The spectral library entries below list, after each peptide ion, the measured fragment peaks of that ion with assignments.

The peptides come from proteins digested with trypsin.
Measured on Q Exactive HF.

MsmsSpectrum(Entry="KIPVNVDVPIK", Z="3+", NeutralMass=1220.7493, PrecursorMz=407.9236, msms={120.081: 28, 127.953: 4, 129.102: (51, "y1-18"), 130.086: (15, "y1-17"), 136.075: 59, 147.113: (32, "y1"), 166.086: 8, 169.133: 24, 171.149: 7, 175.118: 7, 179.128: (5, "y3(2+)"), 181.133: 12, 183.149: 55, 185.668: 4, 186.123: 7, 187.108: 4, 197.128: 17, 197.164: 9, 198.123: 6, 201.075: 4, 202.905: 4, 211.144: (25, "b4-17(2+)"), 215.103: 7, 218.114: 4, 224.175: (9, "b2-18"), 242.185: (12, "b2"), 249.159: 28, 260.196: (13, "y2"), 302.844: 8, 311.171: (26, "internal PVN"), 312.154: (4, "internal DVP"), 329.143: (4, "internal NVD"), 339.239: (11, "b3"), 340.248: 5, 355.242: 5, 357.249: (68, "y3"), 371.122: 4, 372.266: 7, 373.252: 5, 377.220: 5, 389.243: 9, 389.291: 100, 390.288: 22, 411.237: 5, 438.310: (4, "b4"), 456.319: (20, "y4"), 508.238: 20, 524.357: 5, 525.265: (7, "internal PVNVD"), 535.323: (9, "b5-17"), 571.345: (11, "y5"), 670.413: (4, "y6"), 714.404: 9, 791.142: 5})
Probability correct: 99%

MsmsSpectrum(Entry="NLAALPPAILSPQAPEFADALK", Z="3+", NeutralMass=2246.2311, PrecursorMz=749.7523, msms={120.081: (15, "Imm-F"), 129.102: (10, "y1-18"), 130.050: 11, 130.087: (11, "y1-17"), 138.091: 12, 141.103: (12, "internal PA-28"), 147.076: 10, 147.113: (16, "y1"), 154.123: 14, 155.118: 9, 157.134: (9, "internal LA-28"), 159.091: 14, 169.097: (19, "internal PA"), 172.133: 10, 183.113: 16, 185.130: (9, "internal LA"), 193.548: 8, 195.113: (8, "internal PP"), 198.125: (8, "internal PQ-28"), 199.107: (11, "internal PE-28"), 200.139: (100, "a2"), 211.107: (16, "b2-17"), 226.119: (39, "internal PQ"), 227.103: (15, "internal PE"), 228.134: (94, "b2"), 240.134: 12, 256.166: (10, "internal LAA"), 260.197: (11, "y2"), 266.150: (58, "internal PPA"), 271.176: (12, "a3"), 282.145: (14, "b3-17"), 282.181: (13, "internal ALP"), 297.155: (30, "internal PQA"), 299.171: (70, "b3"), 328.212: 13, 331.233: (15, "y3"), 334.141: (10, "internal FAD"), 351.240: 36, 353.182: (13, "b4-17"), 367.237: 85, 370.207: (58, "b4"), 374.171: (12, "internal PEF"), 379.234: (62, "internal ALPP"), 438.268: 13, 445.212: 11, 446.261: (10, "y4"), 464.322: 14, 483.294: (22, "b5"), 492.318: (36, "internal PPAIL"), 517.301: (11, "y5"), 560.236: (23, "internal PEFAD"), 561.341: 12, 579.350: (32, "internal PPAILS"), 631.272: (22, "internal PEFADA"), 664.362: (15, "y6"), 731.448: 12, 732.860: 11, 861.505: 16, 875.492: 12, 890.461: (64, "y8"), 961.495: (21, "y9"), 1072.549: 11, 1186.605: (27, "y11"), 1273.640: (10, "y12")})
Probability correct: 99%